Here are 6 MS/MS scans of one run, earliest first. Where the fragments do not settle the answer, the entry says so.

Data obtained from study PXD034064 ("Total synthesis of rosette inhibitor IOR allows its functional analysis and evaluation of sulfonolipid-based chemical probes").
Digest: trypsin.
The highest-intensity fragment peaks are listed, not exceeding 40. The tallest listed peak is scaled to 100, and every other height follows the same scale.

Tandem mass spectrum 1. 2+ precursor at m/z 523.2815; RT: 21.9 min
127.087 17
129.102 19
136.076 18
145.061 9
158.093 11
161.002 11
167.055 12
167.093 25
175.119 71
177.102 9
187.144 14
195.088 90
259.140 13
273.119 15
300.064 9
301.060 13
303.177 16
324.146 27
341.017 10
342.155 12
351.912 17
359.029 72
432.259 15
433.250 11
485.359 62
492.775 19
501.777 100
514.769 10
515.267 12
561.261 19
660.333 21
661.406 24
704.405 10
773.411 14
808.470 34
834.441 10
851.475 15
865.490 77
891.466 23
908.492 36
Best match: HGFTK(+43.01)GVTR
Confidence: 0.85
Other candidates: something else (0.15)
Protein's organism: Salpingoeca rosetta
Identified fragments:
y1: 175.119
y4: 432.259
y6: 704.405
y7: 851.475
y8: 908.492
b2: 195.088
b3: 342.155
y1-NH3: 158.093
y2-NH3: 259.140
y7-NH3: 834.441
y8-NH3: 891.466
b3-H2O: 324.146
a2: 167.093
precursor-NH3(2+): 514.769
precursor-NH3(2+)+i: 515.267

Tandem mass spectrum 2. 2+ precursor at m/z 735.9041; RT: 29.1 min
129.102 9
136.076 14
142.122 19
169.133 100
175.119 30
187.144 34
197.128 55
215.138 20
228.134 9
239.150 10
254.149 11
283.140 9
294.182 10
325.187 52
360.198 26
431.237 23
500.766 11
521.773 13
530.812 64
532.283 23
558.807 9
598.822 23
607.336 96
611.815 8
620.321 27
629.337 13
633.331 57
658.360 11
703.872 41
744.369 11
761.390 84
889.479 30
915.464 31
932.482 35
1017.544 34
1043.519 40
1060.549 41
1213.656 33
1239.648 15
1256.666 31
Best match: ITPVQK(+43.01)QTTAGQR
Confidence: 0.90
Identified fragments:
y1: 175.119
y3: 360.198
y4: 431.237
y5: 532.283
y6: 633.331
y7: 761.390
y8: 932.482
y9: 1060.549
y11: 1256.666
b2: 215.138
y7-NH3: 744.369
y8-NH3: 915.464
y9-NH3: 1043.519
y9-H2O(2+): 521.773
y11-NH3: 1239.648
y11-NH3(2+): 620.321
b2-H2O: 197.128
b3-H2O: 294.182
a2: 187.144
internal VQ: 228.134
internal PVQ: 325.187

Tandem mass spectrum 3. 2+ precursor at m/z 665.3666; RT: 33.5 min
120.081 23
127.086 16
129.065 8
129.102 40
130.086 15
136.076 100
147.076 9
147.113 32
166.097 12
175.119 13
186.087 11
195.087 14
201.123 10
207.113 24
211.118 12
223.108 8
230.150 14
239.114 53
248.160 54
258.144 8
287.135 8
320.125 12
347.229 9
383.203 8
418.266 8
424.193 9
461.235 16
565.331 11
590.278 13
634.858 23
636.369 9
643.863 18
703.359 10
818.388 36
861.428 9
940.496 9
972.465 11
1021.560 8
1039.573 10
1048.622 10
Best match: HTGQVK(+43.01)AFAVTK
Confidence: 0.90
Protein's organism: Salpingoeca rosetta
Identified fragments:
y1: 147.113
y2: 248.160
y3: 347.229
y4: 418.266
y5: 565.331
y6: 636.369
b2: 239.114
b4: 424.193
b7(2+): 383.203
y1-H2O: 129.102
y1-NH3: 130.086
y2-H2O: 230.150
a2: 211.118
internal TGQ: 287.135
immonium F: 120.081

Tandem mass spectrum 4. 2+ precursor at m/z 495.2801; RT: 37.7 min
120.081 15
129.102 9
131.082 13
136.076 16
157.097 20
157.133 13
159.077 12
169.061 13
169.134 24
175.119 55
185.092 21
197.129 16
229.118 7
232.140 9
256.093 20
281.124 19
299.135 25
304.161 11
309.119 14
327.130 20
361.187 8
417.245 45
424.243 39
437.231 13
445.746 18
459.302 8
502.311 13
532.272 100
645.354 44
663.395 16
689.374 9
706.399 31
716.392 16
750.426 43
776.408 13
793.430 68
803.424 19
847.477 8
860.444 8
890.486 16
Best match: VPSGFVK(+43.01)GR
Confidence: 0.75
Other candidates: something else (0.25)
Identified fragments:
y1: 175.119
y2: 232.140
y4: 502.311
y6: 706.399
y7: 793.430
y8: 890.486
y8(2+): 445.746
b2: 197.129
y6-NH3: 689.374
y7-NH3: 776.408
y8-NH3(2+): 437.231
a2: 169.134
immonium F: 120.081

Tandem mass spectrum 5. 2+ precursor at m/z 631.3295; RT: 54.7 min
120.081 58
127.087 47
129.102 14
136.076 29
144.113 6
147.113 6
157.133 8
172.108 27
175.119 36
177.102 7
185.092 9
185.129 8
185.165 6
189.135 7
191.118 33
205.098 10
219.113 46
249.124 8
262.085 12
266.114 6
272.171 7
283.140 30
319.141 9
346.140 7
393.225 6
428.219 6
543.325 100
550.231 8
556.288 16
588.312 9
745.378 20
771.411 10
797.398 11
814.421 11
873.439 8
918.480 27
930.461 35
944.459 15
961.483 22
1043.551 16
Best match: FALGQSN(+0.98)PSALR
Confidence: 0.98
Protein's organism: Salpingoeca rosetta
Identified fragments:
y1: 175.119
y5: 543.325
y7: 745.378
y8: 873.439
y9: 930.461
y10: 1043.551
b2: 219.113
y8-H2O(2+): 428.219
a2: 191.118
internal AL-CO: 157.133
internal PS: 185.092
internal AL: 185.129
immonium F: 120.081

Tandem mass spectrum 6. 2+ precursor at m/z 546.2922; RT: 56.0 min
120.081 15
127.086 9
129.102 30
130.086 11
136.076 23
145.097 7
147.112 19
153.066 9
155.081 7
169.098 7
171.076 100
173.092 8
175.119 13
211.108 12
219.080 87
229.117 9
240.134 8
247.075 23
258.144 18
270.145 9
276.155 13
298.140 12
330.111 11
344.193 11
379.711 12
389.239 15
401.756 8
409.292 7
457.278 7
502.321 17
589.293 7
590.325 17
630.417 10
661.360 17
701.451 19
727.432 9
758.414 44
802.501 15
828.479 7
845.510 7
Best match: no confident match